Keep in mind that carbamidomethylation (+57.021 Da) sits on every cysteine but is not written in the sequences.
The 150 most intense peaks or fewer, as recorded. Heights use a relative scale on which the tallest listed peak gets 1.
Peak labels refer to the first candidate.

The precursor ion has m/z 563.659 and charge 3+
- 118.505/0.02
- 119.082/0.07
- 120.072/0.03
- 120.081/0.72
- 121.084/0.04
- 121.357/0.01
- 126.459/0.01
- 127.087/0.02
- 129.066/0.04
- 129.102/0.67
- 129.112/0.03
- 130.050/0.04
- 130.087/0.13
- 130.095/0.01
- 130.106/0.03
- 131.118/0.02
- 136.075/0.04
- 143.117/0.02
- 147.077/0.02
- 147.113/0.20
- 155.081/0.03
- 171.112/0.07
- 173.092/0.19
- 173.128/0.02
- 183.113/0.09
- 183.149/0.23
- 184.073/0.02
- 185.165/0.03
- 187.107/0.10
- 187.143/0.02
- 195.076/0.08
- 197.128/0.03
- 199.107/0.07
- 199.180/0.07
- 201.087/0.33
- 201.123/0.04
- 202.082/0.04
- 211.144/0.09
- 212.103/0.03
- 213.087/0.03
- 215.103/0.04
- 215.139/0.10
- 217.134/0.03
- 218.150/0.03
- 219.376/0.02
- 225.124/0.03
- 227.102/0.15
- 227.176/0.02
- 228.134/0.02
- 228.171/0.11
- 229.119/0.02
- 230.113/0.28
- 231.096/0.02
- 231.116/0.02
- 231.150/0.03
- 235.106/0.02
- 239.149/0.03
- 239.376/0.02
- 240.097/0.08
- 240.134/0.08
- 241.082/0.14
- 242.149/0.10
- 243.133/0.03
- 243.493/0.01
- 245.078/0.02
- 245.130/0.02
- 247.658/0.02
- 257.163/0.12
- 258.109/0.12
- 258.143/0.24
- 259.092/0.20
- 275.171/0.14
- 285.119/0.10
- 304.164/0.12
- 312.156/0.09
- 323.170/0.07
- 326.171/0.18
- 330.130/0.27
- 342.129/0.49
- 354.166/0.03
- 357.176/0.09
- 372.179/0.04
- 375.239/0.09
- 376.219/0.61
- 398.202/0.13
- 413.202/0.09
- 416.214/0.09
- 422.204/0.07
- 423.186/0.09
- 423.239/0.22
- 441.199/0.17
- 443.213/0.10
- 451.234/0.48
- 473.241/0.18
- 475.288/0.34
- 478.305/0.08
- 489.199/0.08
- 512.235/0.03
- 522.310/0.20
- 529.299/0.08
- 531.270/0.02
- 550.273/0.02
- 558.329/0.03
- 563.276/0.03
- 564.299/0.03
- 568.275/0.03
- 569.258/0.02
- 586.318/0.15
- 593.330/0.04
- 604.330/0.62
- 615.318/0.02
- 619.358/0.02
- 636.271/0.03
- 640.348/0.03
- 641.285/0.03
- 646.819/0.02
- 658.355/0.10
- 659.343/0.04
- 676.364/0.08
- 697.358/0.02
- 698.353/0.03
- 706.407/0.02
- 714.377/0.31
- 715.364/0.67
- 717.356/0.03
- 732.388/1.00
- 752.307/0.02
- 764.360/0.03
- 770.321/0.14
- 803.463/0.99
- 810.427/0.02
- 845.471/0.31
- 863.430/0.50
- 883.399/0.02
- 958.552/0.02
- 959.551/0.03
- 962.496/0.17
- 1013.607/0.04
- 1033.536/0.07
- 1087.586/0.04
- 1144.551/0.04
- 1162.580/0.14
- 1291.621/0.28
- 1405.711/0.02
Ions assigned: 120.08 (F immonium) | 121.08 (F immonium isotope) | 129.10 (y1-H2O) | 130.09 (y1-NH3) | 147.11 (y1) | 184.07 (b2-H2O) | 201.12 (y2-NH3) | 202.08 (b2) | 218.15 (y2) | 285.12 (b3-H2O) | 398.20 (b4-H2O) | 416.21 (b4) | 478.31 (y4) | 529.30 (b5) | 593.33 (y5) | 658.36 (b6-H2O) | 659.34 (b6-NH3) | 676.36 (b6) | 706.41 (y6) | 803.46 (y7) | 1013.61 (y9)
Matches: {"NSTIIFPLPIDFIAK": "99%"}
Matched intensity: 22%
Bond coverage: 10 of 14
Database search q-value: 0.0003
From protein: Band 7 domain-containing protein (NEMVEDRAFT_v1g98373, A7RZ14)
Location: 236-250
Order not shown by the fragments: N1-S2, T3-I4, P7-L8, F12-I13

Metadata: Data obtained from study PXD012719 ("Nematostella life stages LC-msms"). This sample is of Nematostella vectensis origin. Digestion protease: trypsin. Instrument for these spectra: Q Exactive. Fragment peaks have been charge-reduced to 1+ wherever their charge could be determined.